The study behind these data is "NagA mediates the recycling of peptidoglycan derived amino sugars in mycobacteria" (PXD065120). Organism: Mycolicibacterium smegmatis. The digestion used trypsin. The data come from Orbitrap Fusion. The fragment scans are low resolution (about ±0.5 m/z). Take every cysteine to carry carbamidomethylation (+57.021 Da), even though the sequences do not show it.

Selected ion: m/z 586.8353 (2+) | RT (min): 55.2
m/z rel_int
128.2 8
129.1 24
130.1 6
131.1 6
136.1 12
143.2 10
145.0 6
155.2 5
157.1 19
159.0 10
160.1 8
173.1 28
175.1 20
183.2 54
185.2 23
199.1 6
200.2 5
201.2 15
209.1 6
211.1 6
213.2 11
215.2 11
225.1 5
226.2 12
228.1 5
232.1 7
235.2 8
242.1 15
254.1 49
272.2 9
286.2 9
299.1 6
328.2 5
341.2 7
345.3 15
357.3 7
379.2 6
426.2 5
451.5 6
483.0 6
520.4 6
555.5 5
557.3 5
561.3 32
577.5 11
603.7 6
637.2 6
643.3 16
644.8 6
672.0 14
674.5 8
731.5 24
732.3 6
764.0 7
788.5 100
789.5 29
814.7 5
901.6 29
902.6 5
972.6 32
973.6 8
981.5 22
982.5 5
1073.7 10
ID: VTALGGISEIGR
Estimated probability: 99%
PTMs: none
Formula: C50H89N15O17
Precursor mass error: -0.0 ppm
Bonds covered: 10 of 11
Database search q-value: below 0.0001
Taxon: Mycolicibacterium smegmatis
Precursor neutral mass: 1171.656 Da
Identified fragments:
157.1: y1-H2O
173.1: a2
175.1: y1
183.2: b2-H2O
201.2: b2
215.2: y2-NH3
232.1: y2
254.1: b3-H2O
272.2: b3
328.2: y3-NH3
345.3: y3
357.3: a4
451.5: y9^2+
561.3: y5
674.5: y6
731.5: y7
732.3: y7 13C
788.5: y8
789.5: y8 13C
901.6: y9
902.6: y9 13C
972.6: y10
973.6: y10 13C
1073.7: y11